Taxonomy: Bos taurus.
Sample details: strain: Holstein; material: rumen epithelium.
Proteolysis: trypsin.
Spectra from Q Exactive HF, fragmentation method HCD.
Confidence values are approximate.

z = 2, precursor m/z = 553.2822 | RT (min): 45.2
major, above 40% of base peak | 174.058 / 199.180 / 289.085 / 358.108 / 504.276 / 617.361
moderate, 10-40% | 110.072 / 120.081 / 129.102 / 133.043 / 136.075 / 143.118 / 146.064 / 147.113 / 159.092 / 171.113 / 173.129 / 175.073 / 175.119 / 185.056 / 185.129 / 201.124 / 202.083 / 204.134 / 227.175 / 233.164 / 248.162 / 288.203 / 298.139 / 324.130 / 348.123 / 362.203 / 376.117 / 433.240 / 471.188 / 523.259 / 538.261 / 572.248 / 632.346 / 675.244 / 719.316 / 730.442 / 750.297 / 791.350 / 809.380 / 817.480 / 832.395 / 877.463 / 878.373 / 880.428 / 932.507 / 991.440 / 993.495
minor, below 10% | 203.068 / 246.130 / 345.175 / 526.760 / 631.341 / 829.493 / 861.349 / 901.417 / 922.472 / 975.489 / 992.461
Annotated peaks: y1-H2O = 129.102, a1 = 146.064, y1 = 147.113, internal-SL-CO = 173.129, b1 = 174.058, internal-DS-CO = 175.073, internal-DS-H2O = 185.056, internal-IA = 185.129, internal-LI-CO = 199.180, internal-SL = 201.124, internal-DS = 203.068, internal-LI = 227.175, y2 = 248.162, b2 = 289.085, y3-NH3 = 345.175, a3 = 348.123, b3-H2O = 358.108, y3 = 362.203, b3 = 376.117, y4 = 433.240, b4-H2O = 471.188, y5 = 504.276, y6 = 617.361, y7 = 730.442, y8 = 817.480, y9 = 932.507
ID: (ac)-MDSLIAANTK [high]
Molecular formula: C46H80N12O17S | Mass error: +1.2 ppm | Bond coverage: 9 of 9 | Protein: Serpin family B member 12 (SERPINB12, E1BDF5) | Taxon: Bos taurus